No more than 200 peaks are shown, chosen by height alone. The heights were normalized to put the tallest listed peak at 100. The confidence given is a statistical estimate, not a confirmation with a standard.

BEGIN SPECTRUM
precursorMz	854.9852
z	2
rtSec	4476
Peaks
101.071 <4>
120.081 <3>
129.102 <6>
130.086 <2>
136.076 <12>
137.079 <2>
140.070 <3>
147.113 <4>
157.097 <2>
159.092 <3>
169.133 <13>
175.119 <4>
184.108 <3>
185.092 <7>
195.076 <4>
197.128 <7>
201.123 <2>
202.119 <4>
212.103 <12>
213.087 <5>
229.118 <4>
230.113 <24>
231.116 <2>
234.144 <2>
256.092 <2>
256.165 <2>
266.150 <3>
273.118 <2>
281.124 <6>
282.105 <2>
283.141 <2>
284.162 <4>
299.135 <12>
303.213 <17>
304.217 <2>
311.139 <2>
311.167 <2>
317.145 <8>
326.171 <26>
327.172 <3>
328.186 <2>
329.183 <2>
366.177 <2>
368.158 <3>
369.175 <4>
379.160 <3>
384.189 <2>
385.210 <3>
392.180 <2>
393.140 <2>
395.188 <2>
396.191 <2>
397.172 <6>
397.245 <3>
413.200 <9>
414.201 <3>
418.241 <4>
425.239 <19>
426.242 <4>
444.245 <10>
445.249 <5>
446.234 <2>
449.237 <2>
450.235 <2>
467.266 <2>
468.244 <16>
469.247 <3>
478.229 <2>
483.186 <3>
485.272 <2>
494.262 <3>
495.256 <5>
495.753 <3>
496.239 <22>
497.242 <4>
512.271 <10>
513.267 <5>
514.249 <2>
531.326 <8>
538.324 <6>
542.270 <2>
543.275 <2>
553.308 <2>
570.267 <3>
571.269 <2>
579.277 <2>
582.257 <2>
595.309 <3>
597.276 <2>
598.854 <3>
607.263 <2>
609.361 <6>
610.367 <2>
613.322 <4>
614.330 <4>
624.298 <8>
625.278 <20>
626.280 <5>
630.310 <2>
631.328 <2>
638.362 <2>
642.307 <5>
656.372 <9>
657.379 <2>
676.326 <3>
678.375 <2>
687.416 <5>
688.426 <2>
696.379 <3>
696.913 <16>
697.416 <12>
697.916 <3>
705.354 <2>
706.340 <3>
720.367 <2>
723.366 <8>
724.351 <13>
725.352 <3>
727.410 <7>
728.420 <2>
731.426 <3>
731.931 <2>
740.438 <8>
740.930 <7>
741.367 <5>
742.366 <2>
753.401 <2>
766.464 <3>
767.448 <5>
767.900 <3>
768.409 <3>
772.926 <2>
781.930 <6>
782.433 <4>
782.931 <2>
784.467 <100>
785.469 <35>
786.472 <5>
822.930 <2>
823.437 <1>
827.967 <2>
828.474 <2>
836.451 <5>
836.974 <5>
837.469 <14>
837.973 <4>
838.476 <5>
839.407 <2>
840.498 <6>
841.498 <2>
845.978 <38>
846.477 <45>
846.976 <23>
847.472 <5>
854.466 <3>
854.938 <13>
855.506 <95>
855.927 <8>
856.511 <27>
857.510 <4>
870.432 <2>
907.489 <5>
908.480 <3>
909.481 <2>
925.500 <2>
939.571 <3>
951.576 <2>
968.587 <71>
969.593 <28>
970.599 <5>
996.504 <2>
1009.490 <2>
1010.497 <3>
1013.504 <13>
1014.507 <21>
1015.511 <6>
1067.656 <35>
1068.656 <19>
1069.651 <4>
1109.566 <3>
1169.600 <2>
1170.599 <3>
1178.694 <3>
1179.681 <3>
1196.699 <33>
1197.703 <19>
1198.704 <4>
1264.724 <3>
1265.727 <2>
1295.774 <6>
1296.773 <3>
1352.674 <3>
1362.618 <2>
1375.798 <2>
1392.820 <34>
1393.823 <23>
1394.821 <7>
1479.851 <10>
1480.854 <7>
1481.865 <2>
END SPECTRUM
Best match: QTSPVEVIAPGVIDRK - very high
Monoisotopic mass: 1707.9519 Da
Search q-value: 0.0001
Organism: Vibrio cholerae
Stretches of unproven order: Q1-T2, I8-A9, G11-V12
Fragment annotation: 101.07 (a1), 129.10 (y1-H2O), 130.09 (y1-NH3), 147.11 (y1), 157.10 (int. GV), 169.13 (int. PV-CO), 185.09 (int. SP), 197.13 (int. PV), 201.12 (int. VE-CO), 202.12 (a2), 212.10 (b2-H2O), 213.09 (b2-NH3), 229.12 (int. VE), 230.11 (b2), 231.12 (b2 isotope), 266.15 (int. SPV-H2O), 284.16 (int. SPV), 299.14 (b3-H2O), 303.21 (y2), 304.22 (y2 isotope), 317.15 (b3), 326.17 (int. PVE), 327.17 (int. PVE isotope), 328.19 (int. VEV), 385.21 (int. TSPV), 396.19 (b4-H2O), 397.17 (b4-NH3), 413.20 (int. SPVE), 414.20 (int. SPVE isotope), 418.24 (y3), 425.24 (int. PVEV), 426.24 (int. PVEV isotope), 485.27 (a5), 495.26 (b5-H2O), 496.24 (b5-NH3), 497.24 (b5-NH3 isotope), 513.27 (b5), 531.33 (y4), 538.32 (int. PVEVI), 598.85 (y11 2+), 609.36 (int. PVEVIA), 610.37 (int. PVEVIA isotope), 624.30 (b6-H2O), 625.28 (b6-NH3), 626.28 (b6-NH3 isotope), 638.36 (int. PGVIDR), 642.31 (b6), 687.42 (y6), 688.43 (y6 isotope), 696.91 (y13 2+), 697.42 (y13 2+ isotope), 697.92 (y13 2+ 2nd isotope), 723.37 (b7-H2O), 724.35 (b7-NH3), 725.35 (b7-NH3 isotope), 731.43 (y14-H2O 2+), 731.93 (y14-H2O 2+ isotope), 766.46 (y7-H2O), 772.93 (b15-H2O 2+), 781.93 (b15 2+), 782.43 (b15 2+ isotope), 782.93 (b15 2+ 2nd isotope), 784.47 (y7), 785.47 (y7 isotope), 786.47 (y7 2nd isotope), 836.45 (b8-H2O), 845.98 (p-H2O 2+), 846.48 (p-NH3 2+), 846.98 (p-NH3 2+ isotope), 847.47 (p-NH3 2+ 2nd isotope), 907.49 (b9-H2O), 925.50 (b9), 968.59 (y9), 969.59 (y9 isotope), 970.60 (y9 2nd isotope), 1067.66 (y10), 1068.66 (y10 isotope), 1069.65 (y10 2nd isotope), 1178.69 (y11-H2O), 1179.68 (y11-NH3), 1196.70 (y11), 1197.70 (y11 isotope), 1198.70 (y11 2nd isotope), 1295.77 (y12), 1296.77 (y12 isotope), 1375.80 (y13-NH3), 1392.82 (y13), 1393.82 (y13 isotope), 1394.82 (y13 2nd isotope), 1479.85 (y14), 1480.85 (y14 isotope), 1481.87 (y14 2nd isotope)

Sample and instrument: The sample derives from Vibrio cholerae O1 biovar El Tor str. N16961. Digestion protease: trypsin. Spectra were recorded on Q Exactive Plus using HCD fragmentation.